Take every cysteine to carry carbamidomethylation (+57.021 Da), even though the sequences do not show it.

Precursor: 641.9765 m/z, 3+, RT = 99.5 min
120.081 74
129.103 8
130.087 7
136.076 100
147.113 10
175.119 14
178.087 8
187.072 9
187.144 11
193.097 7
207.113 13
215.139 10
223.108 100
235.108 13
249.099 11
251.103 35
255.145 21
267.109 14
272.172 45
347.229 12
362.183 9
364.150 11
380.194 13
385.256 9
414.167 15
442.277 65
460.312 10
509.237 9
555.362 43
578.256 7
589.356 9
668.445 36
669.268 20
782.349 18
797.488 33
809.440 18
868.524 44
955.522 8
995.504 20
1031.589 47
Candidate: EHLECLFGEGYELTVK (prob. 99%)
Molecular formula: C86H130N20O28S
Precursor error: -0.4 ppm
Share of listed intensity explained: 37%
Bond coverage: 11 of 15
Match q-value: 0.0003
Observed mass: 1922.908 Da
Stretches of unproven order: E1-H2, G8-E9, G10-Y11, T14-V15
Peak identities: 120.081 (imm F); 129.103 (y(1)-18); 130.087 (y(1)-17); 136.076 (imm Y); 147.113 (y(1)); 249.099 (b(2)-18); 267.109 (b(2)); 347.229 (y(3)); 362.183 (b(3)-18); 380.194 (b(3)); 460.312 (y(4)); 509.237 (b(4)); 589.356 (y(5)); 669.268 (b(5)); 782.349 (b(6)); 809.440 (y(7)); 995.504 (y(9))

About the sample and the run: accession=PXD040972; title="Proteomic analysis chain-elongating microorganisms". Sample details: organism: Clostridium kluyveri-dominated enrichment culture; material: cell pellet; medium: mineral medium. The digesting enzyme was trypsin. Recorded with HCD fragmentation (instrument: Q Exactive).